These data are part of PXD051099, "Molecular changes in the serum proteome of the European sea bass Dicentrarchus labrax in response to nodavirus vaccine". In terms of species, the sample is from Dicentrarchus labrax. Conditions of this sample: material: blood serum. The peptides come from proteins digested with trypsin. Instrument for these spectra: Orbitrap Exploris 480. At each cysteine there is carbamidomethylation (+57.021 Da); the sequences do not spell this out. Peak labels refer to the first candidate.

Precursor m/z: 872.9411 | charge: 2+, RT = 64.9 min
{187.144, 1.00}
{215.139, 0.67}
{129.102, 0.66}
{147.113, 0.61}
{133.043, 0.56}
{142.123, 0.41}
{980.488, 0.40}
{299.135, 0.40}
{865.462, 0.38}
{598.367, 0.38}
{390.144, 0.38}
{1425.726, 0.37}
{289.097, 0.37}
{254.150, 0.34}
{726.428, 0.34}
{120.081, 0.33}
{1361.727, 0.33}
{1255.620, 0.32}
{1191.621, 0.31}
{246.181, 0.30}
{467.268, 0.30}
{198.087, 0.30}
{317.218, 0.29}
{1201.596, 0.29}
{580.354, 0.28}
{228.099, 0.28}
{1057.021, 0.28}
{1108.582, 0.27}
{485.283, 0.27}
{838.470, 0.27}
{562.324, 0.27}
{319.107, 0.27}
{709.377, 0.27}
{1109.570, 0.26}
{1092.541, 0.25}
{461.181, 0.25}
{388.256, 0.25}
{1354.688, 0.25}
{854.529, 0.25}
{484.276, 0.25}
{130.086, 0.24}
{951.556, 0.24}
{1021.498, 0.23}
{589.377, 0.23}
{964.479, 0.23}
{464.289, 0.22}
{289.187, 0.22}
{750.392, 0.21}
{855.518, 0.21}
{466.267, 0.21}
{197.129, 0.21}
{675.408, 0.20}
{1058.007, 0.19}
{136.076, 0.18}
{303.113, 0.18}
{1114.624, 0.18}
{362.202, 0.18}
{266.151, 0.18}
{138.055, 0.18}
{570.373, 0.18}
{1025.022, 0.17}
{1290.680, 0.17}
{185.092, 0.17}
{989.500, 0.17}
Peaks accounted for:
129.102 y1-H2O
130.086 y1-NH3
136.076 Imm-Y
147.113 y1
228.099 b3-H2O
362.202 y3
467.268 y8-H2O^2
562.324 y5
675.408 y6
750.392 y13^2
838.470 y7
951.556 y8
1114.624 y9
Putative peptide: ASSPSNSYLYLSITNK
Match confidence: high, 99%
Alternative assignments: none
Modifications: none
Formula: C77H121N19O27
Share of listed intensity explained: 20%
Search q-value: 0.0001
Species: Dicentrarchus labrax